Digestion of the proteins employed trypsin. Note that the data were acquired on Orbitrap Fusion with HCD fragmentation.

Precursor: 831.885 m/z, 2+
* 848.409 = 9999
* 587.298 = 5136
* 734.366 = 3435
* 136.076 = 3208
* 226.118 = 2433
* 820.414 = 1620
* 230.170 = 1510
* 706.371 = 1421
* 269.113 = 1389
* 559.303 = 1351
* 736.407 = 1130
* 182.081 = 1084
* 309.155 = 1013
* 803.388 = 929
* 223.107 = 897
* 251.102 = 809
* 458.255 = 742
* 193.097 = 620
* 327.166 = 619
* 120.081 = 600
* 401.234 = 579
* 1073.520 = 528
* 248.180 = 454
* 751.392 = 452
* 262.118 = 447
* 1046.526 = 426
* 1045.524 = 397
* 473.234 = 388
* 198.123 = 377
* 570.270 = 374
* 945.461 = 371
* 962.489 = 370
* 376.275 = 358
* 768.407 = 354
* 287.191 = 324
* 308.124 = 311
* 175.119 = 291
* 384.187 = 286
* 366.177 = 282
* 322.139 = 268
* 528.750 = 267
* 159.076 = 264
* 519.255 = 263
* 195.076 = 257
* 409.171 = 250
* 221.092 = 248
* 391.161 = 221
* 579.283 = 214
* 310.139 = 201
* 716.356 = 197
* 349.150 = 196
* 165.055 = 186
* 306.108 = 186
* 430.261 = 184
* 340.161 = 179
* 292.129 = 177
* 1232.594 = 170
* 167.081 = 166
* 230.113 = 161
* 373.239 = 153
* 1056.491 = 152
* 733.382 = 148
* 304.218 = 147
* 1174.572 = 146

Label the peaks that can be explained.
848.41: b6, 587.30: b4, 734.37: b5, 136.08: imm(Y), 226.12: internal PQ, 820.41: a6, 230.17: cleaved tag, 706.37: a5, 269.11: y2, 559.30: a4, 182.08: y1, 309.16: internal PQT-H2O, 251.10: y2-H2O, 458.26: b3, 193.10: internal GY-CO, 327.17: internal PQT, 120.08: imm(F), 401.23: b2, 1073.52: b8, 262.12: internal FN, 1046.53: a8 isotope, 1045.52: a8, 198.12: internal PQ-CO, 570.27: b4-NH3, 945.46: b7, 287.19: b1, 308.12: internal GYS, 384.19: internal PQTG, 322.14: internal TGY, 159.08: internal TG, 409.17: internal TGYS, 221.09: internal GY, 391.16: internal EFN, 716.36: b5-H2O, 430.26: a3, 340.16: internal NPQ, 230.11: internal QT, 373.24: a2, 1056.49: b8-NH3, 1174.57: b9

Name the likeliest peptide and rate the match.
[TMT6plex]-GNGEFNPQTGYSY
Certainty: 99%

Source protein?
Cuticular protein 47Ef, isoform C (Cpr47Ef, A1Z8H7), residues 600 to 612; number of other genes with the same peptide: 1.